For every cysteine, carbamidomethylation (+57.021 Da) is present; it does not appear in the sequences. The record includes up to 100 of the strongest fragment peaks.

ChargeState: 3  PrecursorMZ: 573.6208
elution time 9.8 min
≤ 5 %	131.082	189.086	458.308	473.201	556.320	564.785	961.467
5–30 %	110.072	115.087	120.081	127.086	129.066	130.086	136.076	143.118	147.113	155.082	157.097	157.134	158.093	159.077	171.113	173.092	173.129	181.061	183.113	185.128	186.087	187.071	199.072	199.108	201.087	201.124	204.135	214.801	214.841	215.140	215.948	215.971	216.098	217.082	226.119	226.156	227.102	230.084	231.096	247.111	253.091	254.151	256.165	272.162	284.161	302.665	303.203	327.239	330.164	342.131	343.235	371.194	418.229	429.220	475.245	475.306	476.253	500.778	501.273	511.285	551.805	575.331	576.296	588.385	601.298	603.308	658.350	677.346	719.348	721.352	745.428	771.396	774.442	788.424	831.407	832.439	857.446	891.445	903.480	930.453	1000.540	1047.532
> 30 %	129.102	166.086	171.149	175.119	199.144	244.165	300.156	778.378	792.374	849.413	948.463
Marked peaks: 129.102 = y1-H2O; 130.086 = y1-NH3; 147.113 = y1; 183.113 = b2-CH4SO; 247.111 = b2; 254.151 = b3-CH4SO; 475.306 = y4; 500.778 = y9²⁺; 588.385 = y5; 774.442 = y7; 903.480 = y8; 1000.540 = y9
Possible identities:
- VM(ox)ANADTPEDALTARK (high, 90%)
Elemental formula: C70H119N21O27S | Intensity explained: 13% | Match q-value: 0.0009 | From protein: Pyruvate, phosphate dikinase (LOC100840523, A0A0Q3J0Y5) | Location: 609-624 | Taxon: Brachypodium distachyon | Precursor neutral mass: 1717.841 Da | Stretches of unproven order: V1-M2, A3-T7, D10-A11, T13-R15
Looks chimeric with: VVGVDTTGDGVK, charge 2, m/z 573.81; its peaks: 199.144 = b2; 256.165 = b3; 303.203 = y3; 418.229 = y4; 576.296 = y6; 677.346 = y7; 792.374 = y8; 891.445 = y9; 948.463 = y10; 1047.532 = y11

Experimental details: The analysed material came from Brachypodium distachyon. Co-IP eluates run briefly on 12.5% SDS-PAGE, excised as single band, reduced, alkylated, in-gel trypsin digested; nanoLC on C18 PepMap 25 cm, 30 min gradient; Q Exactive HF-X top-15 DDA with HCD. Conditions of this sample: material: leaf; health: healthy; extract: co-immunoprecipitation eluate, in-gel trypsin digest. Peptides were produced with trypsin as the protease. For these spectra the fragmentation method was HCD.